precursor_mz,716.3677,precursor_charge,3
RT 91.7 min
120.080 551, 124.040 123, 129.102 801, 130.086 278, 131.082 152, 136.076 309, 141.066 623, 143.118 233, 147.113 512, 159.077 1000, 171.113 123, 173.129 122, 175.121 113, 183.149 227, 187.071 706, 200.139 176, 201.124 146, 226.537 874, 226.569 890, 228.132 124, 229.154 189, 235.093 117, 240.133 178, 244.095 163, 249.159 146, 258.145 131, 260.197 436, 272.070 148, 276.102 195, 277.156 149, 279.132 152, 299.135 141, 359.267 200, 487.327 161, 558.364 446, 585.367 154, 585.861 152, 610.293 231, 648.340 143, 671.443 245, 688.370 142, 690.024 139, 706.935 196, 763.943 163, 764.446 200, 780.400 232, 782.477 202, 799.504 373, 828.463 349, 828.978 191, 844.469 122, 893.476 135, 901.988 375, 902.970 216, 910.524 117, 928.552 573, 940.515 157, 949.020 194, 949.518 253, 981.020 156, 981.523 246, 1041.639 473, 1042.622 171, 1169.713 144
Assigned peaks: y1 +K 147.113; y2 +I 260.197; y3 +V 359.267; y4 +Q 487.327; y5 +A 558.364; y6 +L 671.443; y7 +Q 799.504; y8 +E 928.552; y9 +L 1041.639; y10 +K 1169.713; y10 2+ 585.367; y13 2+ +DIE 763.943; y14 2+ +E 828.463; y15 2+ +M(+15.99) 901.988; y17 2+ +GT 981.020; b2 +GE 187.071; b3 +G 244.095; y1-H2O 129.102; y1-NH3 130.086; y7-NH3 782.477; y8-H2O 910.524; y15-NH3 2+ 893.476; y17-CH4SO 2+ 949.020; a2 159.077; int EK-H2O 240.133; int EK 258.145; y13 2+ 13C 764.446; y17-CH4SO 2+ 13C 949.518; y17 2+ 13C 981.523
Potential peptides:
1. GEGTM(+15.99)EDIEKLEQLAQVIK - very strong
Mods: oxidation on M5; Molecular formula: C91H155N23O34S; Error: -0.7 ppm; Explained intensity: 54%; Backbone bonds with an ion: 15 of 18; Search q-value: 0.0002; Taxon: Fervidobacterium changbaicum; Order not shown by the fragments: G1-E2, D7-E9

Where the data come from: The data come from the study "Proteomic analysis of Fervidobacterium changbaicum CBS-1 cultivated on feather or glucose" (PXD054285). The sample was sourced from Fervidobacterium changbaicum. Digestion of the proteins employed trypsin. Mass spectrometer: Orbitrap Exploris 480.